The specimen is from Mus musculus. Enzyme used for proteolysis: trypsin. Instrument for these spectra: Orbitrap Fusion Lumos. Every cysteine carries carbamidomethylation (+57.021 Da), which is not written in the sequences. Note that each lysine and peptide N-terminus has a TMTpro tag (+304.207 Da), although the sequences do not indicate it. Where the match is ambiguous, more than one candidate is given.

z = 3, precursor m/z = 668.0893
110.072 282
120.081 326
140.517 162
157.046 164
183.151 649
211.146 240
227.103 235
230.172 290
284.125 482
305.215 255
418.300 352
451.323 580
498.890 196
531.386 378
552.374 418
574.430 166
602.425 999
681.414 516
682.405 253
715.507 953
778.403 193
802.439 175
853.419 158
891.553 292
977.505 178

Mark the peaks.
mz,ion
183.151,internal IP-CO
211.146,internal IP
227.103,internal PE
284.125,internal PEG
305.215,tag ion
418.300,b1
451.323,y1
531.386,b2
552.374,y2
574.430,a3
602.425,b3
681.414,y3
715.507,b4
891.553,y5

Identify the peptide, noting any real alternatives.
LLAIPEGIPIETK
Certainty: 0.99
Alternative assignments: none

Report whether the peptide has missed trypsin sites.
No site was missed.

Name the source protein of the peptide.
Leucine-rich repeat and immunoglobulin-like domain-containing nogo receptor-interacting protein 2 (Lingo2, Q3URE9), residues 48 to 60.

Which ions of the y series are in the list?
y1, y2, y3 and y5.